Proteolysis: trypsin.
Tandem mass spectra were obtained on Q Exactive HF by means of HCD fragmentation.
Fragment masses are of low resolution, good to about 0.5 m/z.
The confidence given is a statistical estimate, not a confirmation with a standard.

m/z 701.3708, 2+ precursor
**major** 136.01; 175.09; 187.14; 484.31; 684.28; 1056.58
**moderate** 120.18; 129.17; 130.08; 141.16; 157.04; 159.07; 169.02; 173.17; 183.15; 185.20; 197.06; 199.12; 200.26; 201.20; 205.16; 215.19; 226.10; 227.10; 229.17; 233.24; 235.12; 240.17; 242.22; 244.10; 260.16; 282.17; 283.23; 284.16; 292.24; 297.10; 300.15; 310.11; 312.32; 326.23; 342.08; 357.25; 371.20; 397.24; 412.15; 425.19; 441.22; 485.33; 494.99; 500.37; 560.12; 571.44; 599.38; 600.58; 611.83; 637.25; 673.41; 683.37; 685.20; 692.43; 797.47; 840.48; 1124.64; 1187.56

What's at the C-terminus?
Arginine, symbol R.

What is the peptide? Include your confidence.
ITMSEQLDLPVR
Assignment confidence: 0.99
Alternative assignments: none

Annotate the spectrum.
y(4) 484.31
y(1) 175.09
a(2) 187.14
y(9) 1056.58
y(5) 599.38
precursor-H2O^2 692.43
b(2)-H2O 197.06
y(10) 1187.56
y(3) 371.20
y(7) 840.48
b(2) 215.19
y(4) 13C 485.33
y(1)-H2O 157.04

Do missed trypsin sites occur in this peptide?
No site was missed.

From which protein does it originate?
Importin-7 (IPO7, O95373), residues 42 to 53.

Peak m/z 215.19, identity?
mz=215.19; ion=b(2); description=the first 2 residues (IT), charge 1+